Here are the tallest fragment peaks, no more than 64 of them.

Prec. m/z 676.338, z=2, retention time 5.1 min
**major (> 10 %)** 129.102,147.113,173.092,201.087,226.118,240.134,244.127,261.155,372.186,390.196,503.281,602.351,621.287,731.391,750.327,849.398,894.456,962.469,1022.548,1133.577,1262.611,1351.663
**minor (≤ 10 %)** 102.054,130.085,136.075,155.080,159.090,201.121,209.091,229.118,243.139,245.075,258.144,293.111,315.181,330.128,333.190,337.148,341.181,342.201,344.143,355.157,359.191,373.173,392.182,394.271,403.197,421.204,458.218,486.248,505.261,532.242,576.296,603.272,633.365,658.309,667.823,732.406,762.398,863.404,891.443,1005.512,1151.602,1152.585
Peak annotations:
147.113: y1 +K
261.155: y2 +N
390.196: y3 +E
503.281: y4 +L
602.351: y5 +V
731.391: y6 +E
894.456: y7 +Y
1022.548: y8 +K
1151.602: y9 +E
576.296: y9++
201.087: b2 +AE
330.128: b3 +E
458.218: b4 +K
621.287: b5 +Y
750.327: b6 +E
849.398: b7 +V
962.469: b8 +L
129.102: y1-H2O
130.085: y1-NH3
244.127: y2-NH3
372.186: y3-H2O
373.173: y3-NH3
486.248: y4-NH3
1005.512: y8-NH3
1133.577: y9-H2O
1262.611: y10-H2O
603.272: b5-H2O
173.092: a2
667.823: prec-NH3++
1351.663: prec
201.121: internal EV-CO
229.118: internal EV
240.134: internal EK-H2O
258.144: internal EK
293.111: internal YE
342.201: internal EVL
392.182: internal YEV
403.197: internal EKY-H2O
421.204: internal EKY
505.261: internal YEVL
102.054: E immonium
136.075: Y immonium
Peptide: AEEKYEVLENK, secure, 99%
Modified residues: none; Calculated mass: 1350.6667 Da; Intensity explained: 86%; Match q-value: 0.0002; Stretches of unproven order: A1-E2

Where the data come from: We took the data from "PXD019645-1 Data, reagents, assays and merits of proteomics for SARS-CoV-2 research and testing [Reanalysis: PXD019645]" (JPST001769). Proteins were cut into peptides with trypsin. Note that the instrument was Orbitrap Fusion Lumos.